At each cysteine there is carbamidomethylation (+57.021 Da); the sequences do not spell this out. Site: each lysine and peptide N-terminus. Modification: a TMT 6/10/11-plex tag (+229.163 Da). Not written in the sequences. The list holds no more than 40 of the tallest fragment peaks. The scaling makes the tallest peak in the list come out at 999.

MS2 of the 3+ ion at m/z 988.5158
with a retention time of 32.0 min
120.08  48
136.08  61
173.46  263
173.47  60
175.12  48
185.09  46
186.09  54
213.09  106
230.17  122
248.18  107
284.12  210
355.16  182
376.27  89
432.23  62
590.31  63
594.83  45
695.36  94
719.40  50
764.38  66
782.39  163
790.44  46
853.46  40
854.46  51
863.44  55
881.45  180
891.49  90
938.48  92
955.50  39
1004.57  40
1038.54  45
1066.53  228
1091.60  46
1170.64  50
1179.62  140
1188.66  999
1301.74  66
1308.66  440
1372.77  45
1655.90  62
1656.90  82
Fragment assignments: Imm-Y = 136.08, y1 = 175.12, internal-PS = 185.09, internal-GQ = 186.09, internal-PD = 213.09, tag ion = 230.17, internal-PDA = 284.12, internal-PDAA = 355.16, y12(2+) = 594.83, b4 = 695.36, y7 = 719.40, b5-H2O = 764.38, b5 = 782.39, y8 = 790.44, a6 = 853.46, b6-H2O = 863.44, b6 = 881.45, y9 = 891.49, b7 = 938.48, y10 = 1004.57, a8 = 1038.54, b8 = 1066.53, y11 = 1091.60, y12-H2O = 1170.64, b9 = 1179.62, y12 = 1188.66, y13 = 1301.74, b10 = 1308.66, y14 = 1372.77, y17 = 1655.90, y17 13C = 1656.90
What it could be:
  SQSYSVGQLEPDAAIPSLTASSILGSR [firm]
Mods: only the fixed ones | Molecular formula: C125[13C]4H212N33[15N]O45 | Monoisotopic mass: 2962.5450 Da | Precursor mass error: -6.6 ppm | Share of listed intensity explained: 84% | Backbone bonds with an ion: 16 of 26 | Source protein: PSP1 C-terminal domain-containing protein (CTHT_0002170, G0RZ95) | Neutral mass: 2962.526 Da | Residues the ladder does not order: S1-Y4, P11-A13, S21-S26

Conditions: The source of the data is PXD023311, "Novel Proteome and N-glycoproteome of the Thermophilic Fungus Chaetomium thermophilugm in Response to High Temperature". The sample under study is from Thermochaetoides thermophila. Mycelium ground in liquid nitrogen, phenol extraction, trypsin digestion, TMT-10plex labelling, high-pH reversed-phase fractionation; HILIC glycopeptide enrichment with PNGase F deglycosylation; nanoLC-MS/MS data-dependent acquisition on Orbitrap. Sample conditions: strain: CGMCC 3.17990; material: mycelium; medium: CCM medium; time: 3 days growth; temperature: 30, 50 and 55 °C mixed in one TMT set; fraction: 10. For digestion, trypsin was used. MS/MS on Q Exactive Plus, fragmentation by HCD.